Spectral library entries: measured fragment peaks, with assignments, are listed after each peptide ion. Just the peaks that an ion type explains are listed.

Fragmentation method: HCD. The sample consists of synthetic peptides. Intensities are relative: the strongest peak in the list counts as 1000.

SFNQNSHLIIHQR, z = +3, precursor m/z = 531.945
110.07 [35] [imm H]
120.08 [75] [imm F]
175.12 [38] [y1]
207.11 [560] [a2]
235.11 [154] [b2]
243.11 [32] [internal-NQ]
440.24 [58] [y3]
453.91 [89] [y11^3]
502.93 [79] [y12^3]
525.94 [63] [precursor-H2O^3]
526.27 [160] [precursor-NH3^3]
553.32 [86] [y4]
559.31 [120] [y9^2]
614.34 [48] [y10-H2O^2]
614.83 [60] [y10-NH3^2]
623.34 [145] [y10^2]
671.85 [147] [y11-NH3^2]
680.36 [1000] [y11^2]
Confidence in the match: 99%

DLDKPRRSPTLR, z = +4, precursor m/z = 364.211
175.12 [14] [y1]
201.12 [320] [a2]
229.12 [22] [b2]
288.20 [13] [y2]
328.20 [30] [y8^3]
335.45 [67] [y11^4]
335.71 [56] [y11^4+i]
359.71 [54] [precursor-H2O^4]
359.96 [78] [precursor-NH3^4]
370.90 [468] [y9^3]
409.24 [1000] [y10^3]
432.25 [20] [b7-H2O^2]
446.94 [212] [y11^3]
483.29 [61] [y8-NH3^2]
486.30 [17] [y4]
604.85 [12] [y10-NH3^2]
Confidence in the match: 98%

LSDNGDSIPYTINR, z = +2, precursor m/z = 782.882
175.12 [15] [y1]
201.12 [17] [b2]
289.16 [53] [y2]
316.15 [15] [b3]
402.25 [27] [y3]
430.19 [29] [b4]
470.19 [20] [b5-NH3]
487.21 [21] [b5]
503.29 [54] [y4]
584.23 [18] [b6-H2O]
585.21 [24] [b6-NH3]
602.24 [60] [b6]
666.35 [18] [y5]
671.26 [24] [b7-H2O]
672.24 [37] [b7-NH3]
682.82 [15] [y12^2]
689.27 [40] [b7]
726.33 [24] [y13^2]
763.41 [1000] [y6]
773.87 [115] [precursor-H2O^2]
774.37 [149] [precursor-NH3^2]
785.34 [68] [b8-NH3]
802.36 [148] [b8]
876.49 [59] [y7]
963.53 [82] [y8]
1078.54 [30] [y9]
1135.57 [50] [y10]
1249.63 [27] [y11]
1364.63 [15] [y12]
Confidence in the match: 99%